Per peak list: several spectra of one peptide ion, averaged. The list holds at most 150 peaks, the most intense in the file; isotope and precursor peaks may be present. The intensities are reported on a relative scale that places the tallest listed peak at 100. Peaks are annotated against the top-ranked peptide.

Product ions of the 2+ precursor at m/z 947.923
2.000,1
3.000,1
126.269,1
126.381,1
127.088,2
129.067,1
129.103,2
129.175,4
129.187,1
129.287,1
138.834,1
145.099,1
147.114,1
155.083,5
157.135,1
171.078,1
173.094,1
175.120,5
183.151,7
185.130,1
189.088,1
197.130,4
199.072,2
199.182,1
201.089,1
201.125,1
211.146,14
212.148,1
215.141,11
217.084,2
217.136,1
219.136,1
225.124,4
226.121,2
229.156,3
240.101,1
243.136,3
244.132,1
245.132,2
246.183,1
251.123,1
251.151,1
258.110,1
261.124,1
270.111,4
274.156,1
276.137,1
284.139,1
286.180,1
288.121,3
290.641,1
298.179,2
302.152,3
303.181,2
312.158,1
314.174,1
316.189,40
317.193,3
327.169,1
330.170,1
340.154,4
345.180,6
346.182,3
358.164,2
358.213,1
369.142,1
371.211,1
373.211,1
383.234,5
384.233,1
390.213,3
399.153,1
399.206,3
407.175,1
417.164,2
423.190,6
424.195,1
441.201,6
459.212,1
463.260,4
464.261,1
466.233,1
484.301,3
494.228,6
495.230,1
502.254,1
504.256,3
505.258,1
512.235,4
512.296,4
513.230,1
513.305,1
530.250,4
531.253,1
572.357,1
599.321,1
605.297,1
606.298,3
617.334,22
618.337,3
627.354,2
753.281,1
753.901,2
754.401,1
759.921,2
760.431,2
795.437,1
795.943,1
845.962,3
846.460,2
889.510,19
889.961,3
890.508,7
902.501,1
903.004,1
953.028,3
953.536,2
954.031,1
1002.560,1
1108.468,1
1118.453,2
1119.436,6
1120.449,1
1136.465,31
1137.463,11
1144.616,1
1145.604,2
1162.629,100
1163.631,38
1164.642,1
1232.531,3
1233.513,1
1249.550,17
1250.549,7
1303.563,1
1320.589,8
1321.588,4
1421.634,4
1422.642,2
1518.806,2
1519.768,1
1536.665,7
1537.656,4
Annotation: 175.120 -> y1 | 303.181 -> y2 | 390.213 -> y3 | 504.256 -> y4 | 243.136 -> b2 | 358.164 -> b3 | 459.212 -> b4 | 530.250 -> b5 | 225.124 -> b2-H2O | 340.154 -> b3-H2O | 441.201 -> b4-H2O | 512.235 -> b5-H2O | 215.141 -> a2 | 330.170 -> a3 | 502.254 -> a5 | 505.258 -> y4 13C | 513.230 -> b5-H2O 13C | 531.253 -> b5 13C
Call: EIDTAIC(+57.02)NSLGGC(+57.02)NSQR
Confidence: probable, 90%
Modified residues: carbamidomethylation on C7 and carbamidomethylation on C13; Monoisotopic mass: 1893.8309 Da; Explained intensity: 10%; Bond coverage: 8 of 16

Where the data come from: Source species: Escherichia coli. Fragmentation = HCD.